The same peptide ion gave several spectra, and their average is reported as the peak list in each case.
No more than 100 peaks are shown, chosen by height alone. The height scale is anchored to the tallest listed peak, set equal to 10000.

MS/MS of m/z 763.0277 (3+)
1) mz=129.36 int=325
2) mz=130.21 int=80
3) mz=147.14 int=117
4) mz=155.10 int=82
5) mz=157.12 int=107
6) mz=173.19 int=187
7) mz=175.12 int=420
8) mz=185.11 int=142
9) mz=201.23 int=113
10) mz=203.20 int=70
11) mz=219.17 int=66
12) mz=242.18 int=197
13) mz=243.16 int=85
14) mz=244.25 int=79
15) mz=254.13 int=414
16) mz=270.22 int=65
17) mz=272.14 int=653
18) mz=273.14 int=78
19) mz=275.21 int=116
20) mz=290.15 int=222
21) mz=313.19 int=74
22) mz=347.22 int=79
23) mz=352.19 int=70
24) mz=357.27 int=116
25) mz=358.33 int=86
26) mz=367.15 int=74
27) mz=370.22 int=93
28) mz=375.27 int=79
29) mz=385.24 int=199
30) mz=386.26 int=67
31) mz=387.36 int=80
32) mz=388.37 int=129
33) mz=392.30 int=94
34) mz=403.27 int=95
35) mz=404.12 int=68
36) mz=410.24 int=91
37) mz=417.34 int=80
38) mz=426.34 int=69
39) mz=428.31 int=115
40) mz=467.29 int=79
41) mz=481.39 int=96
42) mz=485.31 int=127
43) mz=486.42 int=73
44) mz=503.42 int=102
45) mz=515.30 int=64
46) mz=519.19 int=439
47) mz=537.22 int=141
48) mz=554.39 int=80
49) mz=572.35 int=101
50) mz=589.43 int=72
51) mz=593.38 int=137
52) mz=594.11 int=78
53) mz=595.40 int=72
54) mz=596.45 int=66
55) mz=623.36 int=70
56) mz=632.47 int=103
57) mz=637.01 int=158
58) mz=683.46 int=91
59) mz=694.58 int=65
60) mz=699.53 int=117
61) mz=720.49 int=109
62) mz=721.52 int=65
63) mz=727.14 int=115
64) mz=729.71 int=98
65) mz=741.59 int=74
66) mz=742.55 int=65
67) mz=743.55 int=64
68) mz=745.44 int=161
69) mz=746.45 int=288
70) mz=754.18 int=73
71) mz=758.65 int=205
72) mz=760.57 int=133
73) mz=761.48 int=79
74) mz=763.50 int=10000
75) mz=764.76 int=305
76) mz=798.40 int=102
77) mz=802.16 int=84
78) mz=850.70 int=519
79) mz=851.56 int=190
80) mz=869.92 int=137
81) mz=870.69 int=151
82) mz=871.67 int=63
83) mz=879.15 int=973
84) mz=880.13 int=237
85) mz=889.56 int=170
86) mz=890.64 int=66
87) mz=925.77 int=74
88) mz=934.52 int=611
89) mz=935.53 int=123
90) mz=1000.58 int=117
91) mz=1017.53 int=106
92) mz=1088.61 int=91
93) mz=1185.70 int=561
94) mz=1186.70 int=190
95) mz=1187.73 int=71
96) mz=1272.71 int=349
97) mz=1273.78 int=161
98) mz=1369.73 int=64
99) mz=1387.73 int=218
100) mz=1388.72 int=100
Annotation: y1 +K 147.14 | y2 +K 275.21 | y3 +L 388.37 | y4 +D 503.42 | y5 +E 632.47 | y6 +Q 760.57 | y7 +E 889.56 | y8 +Q 1017.53 | y9 +A 1088.61 | y10 +P 1185.70 | y10^2 593.38 | y11 +S 1272.71 | y11^2 637.01 | y12 +D 1387.73 | y12^2 694.58 | y14^2 +GA 758.65 | y15^2 +S 802.16 | y16^2 +P 850.70 | y17^2 +G 879.15 | b2 +DS 203.20 | b3 +S 290.15 | b4 +L 403.27 | y4-H2O 485.31 | y8-NH3 1000.58 | y12-H2O 1369.73 | b2-H2O 185.11 | b3-H2O 272.14 | b4-H2O 385.24 | a2 175.12 | a4 375.27 | b4-H2O M+1 386.26 | y6 M+1 761.48 | y7 M+1 890.64 | y10 M+1 1186.70 | y11 M+1 1273.78 | y12 M+1 1388.72
First choice: DSSLQGPSGADSPAQEQEDLKK
Confidence in the match: 0.99
Alternative assignments: nothing close
Modifications: none
Molecular formula: C93H151N27O40
Explained intensity: 29%
Cleavages seen: 19 of 21
Stretches of unproven order: D1-S2, G9-A10

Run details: Taxon: Zea mays. Fragmentation = HCD. Fragments were measured at unit resolution, so match them within 0.5 m/z.